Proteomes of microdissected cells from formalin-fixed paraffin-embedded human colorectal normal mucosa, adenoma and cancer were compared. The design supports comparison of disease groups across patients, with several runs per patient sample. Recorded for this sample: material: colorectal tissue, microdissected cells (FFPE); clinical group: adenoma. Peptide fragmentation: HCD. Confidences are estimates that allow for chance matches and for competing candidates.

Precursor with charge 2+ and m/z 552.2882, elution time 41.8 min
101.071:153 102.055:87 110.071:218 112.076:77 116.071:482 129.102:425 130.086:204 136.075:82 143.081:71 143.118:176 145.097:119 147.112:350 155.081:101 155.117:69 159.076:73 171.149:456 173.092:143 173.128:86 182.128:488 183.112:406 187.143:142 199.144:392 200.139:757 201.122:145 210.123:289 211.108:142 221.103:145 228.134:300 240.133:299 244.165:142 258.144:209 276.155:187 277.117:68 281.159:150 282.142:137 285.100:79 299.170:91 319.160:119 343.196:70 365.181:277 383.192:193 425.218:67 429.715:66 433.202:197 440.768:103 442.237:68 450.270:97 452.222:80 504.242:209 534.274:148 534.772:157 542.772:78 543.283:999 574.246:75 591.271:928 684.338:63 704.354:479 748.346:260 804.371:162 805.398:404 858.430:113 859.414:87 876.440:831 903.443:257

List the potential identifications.
QVATISANGDK
Probability: 99%

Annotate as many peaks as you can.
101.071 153 a_1
102.055 87 ?
110.071 218 ?
112.076 77 ?
116.071 482 ?
129.102 425 y_1-18
130.086 204 y_1-17
136.075 82 ?
143.081 71 ?
143.118 176 ?
145.097 119 int(AT-28)
147.112 350 y_1
155.081 101 int(AT-18)
155.117 69 ?
159.076 73 int(SA)
171.149 456 ?
173.092 143 int(AT)
173.128 86 int(IS-28)
182.128 488 ?
183.112 406 int(IS-18)
187.143 142 ?
199.144 392 ?
200.139 757 a_2
201.122 145 int(IS)
210.123 289 b_2-18
211.108 142 b_2-17
221.103 145 ?
228.134 300 b_2
240.133 299 ?
244.165 142 ?
258.144 209 ?
276.155 187 ?
277.117 68 ?
281.159 150 b_3-18
282.142 137 b_3-17
285.100 79 ?
299.170 91 b_3
319.160 119 y_3
343.196 70 ?
365.181 277 ?
383.192 193 b_4-17
425.218 67 ?
429.715 66 y_9-18(2+)
433.202 197 y_4
440.768 103 ?
442.237 68 ?
450.270 97 ?
452.222 80 ?
504.242 209 y_5
534.274 148 ?
534.772 157 ?
542.772 78 ?
543.283 999 p-18(2+)
574.246 75 y_6-17
591.271 928 y_6
684.338 63 ?
704.354 479 y_7
748.346 260 ?
804.371 162 ?
805.398 404 y_8
858.430 113 y_9-18
859.414 87 y_9-17
876.440 831 y_9
903.443 257 ?

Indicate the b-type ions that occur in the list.
b2 and b3.

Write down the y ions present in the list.
y1, y3, y4, y5, y6, y7, y8 and y9.

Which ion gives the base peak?
The signal at m/z 543.283 is annotated p-18(2+): the whole peptide after loss of water.

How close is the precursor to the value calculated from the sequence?
The calculated m/z comes out at 552.2882, for an error of 0.0 ppm.